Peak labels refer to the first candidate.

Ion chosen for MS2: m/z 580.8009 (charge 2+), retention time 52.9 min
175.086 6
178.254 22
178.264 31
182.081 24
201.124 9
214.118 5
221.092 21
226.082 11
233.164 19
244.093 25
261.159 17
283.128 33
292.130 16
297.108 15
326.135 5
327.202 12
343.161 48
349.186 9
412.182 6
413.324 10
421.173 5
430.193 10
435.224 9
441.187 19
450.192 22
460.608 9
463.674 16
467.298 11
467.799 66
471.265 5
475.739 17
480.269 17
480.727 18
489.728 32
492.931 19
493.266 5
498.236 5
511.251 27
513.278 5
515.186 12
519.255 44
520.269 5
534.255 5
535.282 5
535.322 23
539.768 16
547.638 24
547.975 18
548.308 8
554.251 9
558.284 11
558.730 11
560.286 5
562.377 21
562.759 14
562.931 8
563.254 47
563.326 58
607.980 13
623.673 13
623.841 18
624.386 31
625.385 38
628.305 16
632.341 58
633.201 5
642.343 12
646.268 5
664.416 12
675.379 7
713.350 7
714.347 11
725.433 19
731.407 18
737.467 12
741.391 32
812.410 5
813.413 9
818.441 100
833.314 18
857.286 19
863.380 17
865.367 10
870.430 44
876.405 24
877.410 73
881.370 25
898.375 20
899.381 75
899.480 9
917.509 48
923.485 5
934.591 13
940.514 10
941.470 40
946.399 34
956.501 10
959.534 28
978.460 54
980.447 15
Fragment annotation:
y4 519.255
y5 +I 632.341
y6 +V 731.407
y7 +S 818.441
y8 +V 917.509
b2 +NE 244.093
b3 +V 343.161
b4 +S 430.193
b6 +VI 642.343
b8 +KE 899.480
b9 +G 956.501
b2-H2O 226.082
b3-NH3 326.135
b4-H2O 412.182
b5-H2O 511.251
Proposed sequence: NEVSVIKEGW (prob. 99%)
Molecular formula: C52H81N13O17 | Calculated mass: 1159.5873 Da | Matched intensity: 21% | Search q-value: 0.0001 | Protein: RAC-beta serine/threonine-protein kinase (AKT2, P31751) | Location: 2-11 | Order not shown by the fragments: N1-E2, K7-E8

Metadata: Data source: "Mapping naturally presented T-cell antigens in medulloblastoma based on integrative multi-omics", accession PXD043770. The sample was obtained from Homo sapiens. The sample: material: brain tumor tissue; clinical group: medulloblastoma; extract: HLA class I immunoprecipitation (W6/32). Proteolytic digestion was not part of the sample preparation. Acquisition details: instrument Orbitrap Fusion Lumos, fragmentation CID.